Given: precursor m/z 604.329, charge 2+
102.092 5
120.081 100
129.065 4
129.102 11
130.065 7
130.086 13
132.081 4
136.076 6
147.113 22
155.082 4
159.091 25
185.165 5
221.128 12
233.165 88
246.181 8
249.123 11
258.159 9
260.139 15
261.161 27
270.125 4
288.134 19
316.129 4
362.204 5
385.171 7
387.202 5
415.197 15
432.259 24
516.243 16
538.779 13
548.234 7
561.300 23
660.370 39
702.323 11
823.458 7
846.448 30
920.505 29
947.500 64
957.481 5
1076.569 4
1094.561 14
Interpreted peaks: y1+ +K 147.113, y2+ +V 246.181, y3+ +W 432.259, y4+ +E 561.300, y5+ +V 660.370, y6+ +W 846.448, y7+ +T 947.500, y8+ +F 1094.561, b2+ +LF 261.161, b3+ +T 362.204, y1-H2O+ 129.102, y1-NH3+ 130.086, y8-H2O+ 1076.569, y8-H2O++ 538.779, a2+ 233.165, internal FT-CO 221.128, internal FT 249.123, internal TW-CO 260.139, internal TW-H2O 270.125, internal TW 288.134, internal EW 316.129, internal TWV 387.202, internal WVE 415.197, internal TWVE 516.243, F immonium 120.081, W immonium 159.091
Proposed sequence: LFTWVEWVK
How sure: firm, 99%
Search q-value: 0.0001
Protein: Leucine--tRNA ligase, cytoplasmic (lars1b, A0AC58IBG7)
Location: 768-776
Species: Danio rerio
Neutral mass: 1206.643 Da

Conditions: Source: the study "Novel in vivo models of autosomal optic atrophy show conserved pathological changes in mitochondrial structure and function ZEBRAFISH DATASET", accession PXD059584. The sample comes from Danio rerio. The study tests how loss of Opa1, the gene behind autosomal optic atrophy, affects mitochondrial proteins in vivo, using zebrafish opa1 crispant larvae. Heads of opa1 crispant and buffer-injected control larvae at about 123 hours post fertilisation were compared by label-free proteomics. Recorded for this sample: material: larval heads. Proteins were cut into peptides with trypsin. Acquired on Q Exactive. Fragment peaks have been charge-reduced to 1+ wherever their charge could be determined.